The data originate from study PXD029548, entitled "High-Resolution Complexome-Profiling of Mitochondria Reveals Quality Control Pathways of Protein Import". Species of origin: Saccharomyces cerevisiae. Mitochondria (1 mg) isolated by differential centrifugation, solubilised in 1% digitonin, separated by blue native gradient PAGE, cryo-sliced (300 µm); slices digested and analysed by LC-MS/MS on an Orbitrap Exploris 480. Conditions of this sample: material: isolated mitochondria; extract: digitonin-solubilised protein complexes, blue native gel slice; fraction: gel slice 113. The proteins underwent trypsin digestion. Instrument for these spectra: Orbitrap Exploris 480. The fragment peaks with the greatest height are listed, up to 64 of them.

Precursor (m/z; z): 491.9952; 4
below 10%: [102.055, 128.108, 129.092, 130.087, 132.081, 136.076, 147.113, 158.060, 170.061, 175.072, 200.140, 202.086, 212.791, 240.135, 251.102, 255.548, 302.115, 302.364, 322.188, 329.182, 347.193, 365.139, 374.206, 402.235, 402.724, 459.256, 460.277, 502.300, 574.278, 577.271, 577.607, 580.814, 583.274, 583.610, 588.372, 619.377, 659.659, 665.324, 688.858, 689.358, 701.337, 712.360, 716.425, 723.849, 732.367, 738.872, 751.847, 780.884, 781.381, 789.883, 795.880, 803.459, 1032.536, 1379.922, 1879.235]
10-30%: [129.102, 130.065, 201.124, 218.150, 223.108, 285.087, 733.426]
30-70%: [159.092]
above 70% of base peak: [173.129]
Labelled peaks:
- 147.113: y1
- 218.150: y2
- 347.193: y3
- 460.277: y4
- 588.372: y5
- 716.425: y6
- 803.459: y7
- 402.235: y7²⁺
- 459.256: y8²⁺
- 1032.536: y9
- 580.814: y10²⁺
- 688.858: y12²⁺
- 732.367: y13²⁺
- 789.883: y14²⁺
- 201.124: b2
- 583.274: b15³⁺
- 129.102: y1-H2O
- 130.087: y1-NH3
- 200.140: y2-H2O
- 329.182: y3-H2O
- 723.849: y13-NH3²⁺
- 780.884: y14-H2O²⁺
- 781.381: y14-NH3²⁺
- 173.129: a2
- 175.072: internal SS
- 302.115: internal WD
- 102.055: imm(E)
- 159.092: imm(W)
- 583.610: b15³⁺ iso1
- 689.358: y12²⁺ iso1
Match: SLWDSSEKDNSQKIEAK [99%]
PTMs: none | Chemical formula: C83H133N23O32 | Theoretical neutral mass: 1963.9487 Da | Share of listed intensity explained: 64% | Bonds covered: 14 of 16 | Measured neutral mass: 1963.952 Da | Order not shown by the fragments: S1-L2, S6-E7